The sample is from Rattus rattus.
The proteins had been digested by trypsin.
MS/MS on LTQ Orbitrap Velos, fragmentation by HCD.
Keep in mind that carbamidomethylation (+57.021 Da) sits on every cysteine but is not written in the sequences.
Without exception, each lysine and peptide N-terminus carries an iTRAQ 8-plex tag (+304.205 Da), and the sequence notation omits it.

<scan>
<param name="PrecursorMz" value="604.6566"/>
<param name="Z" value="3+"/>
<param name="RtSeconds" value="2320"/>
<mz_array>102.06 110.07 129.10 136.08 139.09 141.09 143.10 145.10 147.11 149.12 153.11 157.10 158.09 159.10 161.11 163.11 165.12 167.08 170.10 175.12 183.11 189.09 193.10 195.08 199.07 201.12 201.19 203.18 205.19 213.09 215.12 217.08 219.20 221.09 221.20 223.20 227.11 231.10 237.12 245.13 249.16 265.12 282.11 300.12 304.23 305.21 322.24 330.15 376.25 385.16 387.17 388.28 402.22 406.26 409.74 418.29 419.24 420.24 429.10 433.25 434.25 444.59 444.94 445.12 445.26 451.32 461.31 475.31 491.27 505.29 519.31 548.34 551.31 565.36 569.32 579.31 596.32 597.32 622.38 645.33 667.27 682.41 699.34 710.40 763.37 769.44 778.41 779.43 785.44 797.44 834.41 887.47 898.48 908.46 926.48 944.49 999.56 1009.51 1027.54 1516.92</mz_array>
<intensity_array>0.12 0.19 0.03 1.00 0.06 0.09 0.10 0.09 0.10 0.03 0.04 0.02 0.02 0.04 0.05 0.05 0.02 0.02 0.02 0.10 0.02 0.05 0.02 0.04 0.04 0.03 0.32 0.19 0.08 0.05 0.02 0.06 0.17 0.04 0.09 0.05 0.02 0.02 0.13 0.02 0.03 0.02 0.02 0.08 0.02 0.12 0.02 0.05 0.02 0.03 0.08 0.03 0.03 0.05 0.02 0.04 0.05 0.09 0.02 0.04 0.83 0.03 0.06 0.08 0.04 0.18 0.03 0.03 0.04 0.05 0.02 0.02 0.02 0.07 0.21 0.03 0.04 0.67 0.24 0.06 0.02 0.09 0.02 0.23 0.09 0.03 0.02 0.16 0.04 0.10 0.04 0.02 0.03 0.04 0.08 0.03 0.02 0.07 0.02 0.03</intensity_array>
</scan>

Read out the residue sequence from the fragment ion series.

The precursor ion (m/z 604.6566, charge 3+) has a neutral mass of 1810.948 Da.

Reading the y ions from the C-terminus, with water plus a proton (19.018) as the start:
y1 451.32: +432.30 = K(+304.21)
y2 565.36: +114.04 = N
y3 622.38: +57.02 = G
y4 785.44: +163.06 = Y
The gap from the last y ion to the whole peptide (MH+) is 1026.52, which corresponds to a gap (residues unknown)

b series read N-terminus first; origin at a proton (1.007):
b1 434.25: +433.24 = E with the terminal +304.21
b2 597.32: +163.07 = Y
b3 710.40: +113.08 = L/I
b4 797.44: +87.04 = S
b5 926.48: +129.04 = E

Given the precursor mass, the b ion at 926.48 and the y ion at 785.44 break bonds that are 101.04 apart: T

This spectrum was matched to EYLSETYGNK, which has a computed mass of 1810.956 Da. The masses do not tell L from I, so that choice is not read from the ladders.

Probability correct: 0.99
Identified fragments: {"136.08": "immonium Y", "434.25": "b1", "597.32": "b2", "622.38": "y3", "710.40": "b3", "569.32": "a2", "451.32": "y1", "779.43": "b4-H2O", "237.12": "int. TY-CO", "102.06": "immonium E", "305.21": "whole tag", "797.44": "b4", "682.41": "a3", "926.48": "b5", "565.36": "y2", "1009.51": "b6-H2O", "217.08": "int. SE", "213.09": "int. ET-H2O", "406.26": "a1", "189.09": "int. SE-CO", "199.07": "int. SE-H2O", "785.44": "y4", "221.09": "int. YG", "908.46": "b5-H2O", "579.31": "b2-H2O", "898.48": "a5", "769.44": "a4", "201.12": "int. LS", "193.10": "int. YG-CO", "265.12": "int. TY", "231.10": "int. ET", "183.11": "int. LS-H2O"}